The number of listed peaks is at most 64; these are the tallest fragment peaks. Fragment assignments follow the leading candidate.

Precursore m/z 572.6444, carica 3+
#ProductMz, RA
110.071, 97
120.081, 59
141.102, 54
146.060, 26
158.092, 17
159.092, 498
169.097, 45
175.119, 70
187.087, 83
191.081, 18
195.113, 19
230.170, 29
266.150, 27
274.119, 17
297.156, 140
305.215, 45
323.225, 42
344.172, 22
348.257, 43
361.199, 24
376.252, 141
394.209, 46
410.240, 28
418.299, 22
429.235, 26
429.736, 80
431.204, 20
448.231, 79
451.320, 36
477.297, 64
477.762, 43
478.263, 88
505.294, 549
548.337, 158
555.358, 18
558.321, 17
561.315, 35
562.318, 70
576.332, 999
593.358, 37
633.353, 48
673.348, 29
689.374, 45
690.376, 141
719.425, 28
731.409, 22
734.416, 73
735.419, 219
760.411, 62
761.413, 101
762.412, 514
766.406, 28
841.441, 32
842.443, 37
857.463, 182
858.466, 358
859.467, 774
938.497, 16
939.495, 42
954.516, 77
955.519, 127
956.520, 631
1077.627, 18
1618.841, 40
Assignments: 141.102 -> int PA-CO, 158.092 -> y1-NH3, 159.092 -> immonium W, 169.097 -> int PA, 175.119 -> y1, 195.113 -> int PP, 266.150 -> int PPA, 274.119 -> int SW, 297.156 -> int PAQ, 305.215 -> tag ion, 344.172 -> y2-NH3, 348.257 -> a1, 361.199 -> y2, 376.252 -> b1, 394.209 -> int PPAQ, 410.240 -> int PAQI, 429.235 -> y7 2+, 431.204 -> y3-NH3, 448.231 -> y3, 477.297 -> a2, 477.762 -> y8 2+, 505.294 -> b2, 548.337 -> a3, 558.321 -> b3-H2O, 561.315 -> y4, 576.332 -> b3, 689.374 -> y5, 734.416 -> a4, 760.411 -> y6, 762.412 -> b4, 857.463 -> y7, 858.466 -> precursor 2+, 859.467 -> b5, 954.516 -> y8, 956.520 -> b6
Proposed sequence: [TMTpro]-AEAWPPAQISWR (confidence 99%)
PTMs: a TMTpro tag on the N-terminus
Formula: C74[13C]7H119N19[15N]2O20
Calculated mass: 1714.9116 Da
Error: -0.1 ppm
Source protein: Intercellular adhesion molecule 5 (Icam5, D4A435)
Residues: 769-780
Protein's organism: Rattus norvegicus
Neutral mass: 1714.911 Da
Order not fixed by the main ion series: none

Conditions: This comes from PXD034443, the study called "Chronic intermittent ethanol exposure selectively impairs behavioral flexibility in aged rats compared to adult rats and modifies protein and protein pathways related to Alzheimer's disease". Organism(s): Rattus norvegicus. Sample details: material: hippocampus; time: young adult (8 weeks old at start); tmt mix: ethanol gavage and water gavage rats; fraction: 6. Protein cleavage by trypsin. Which instrument? Q Exactive HF.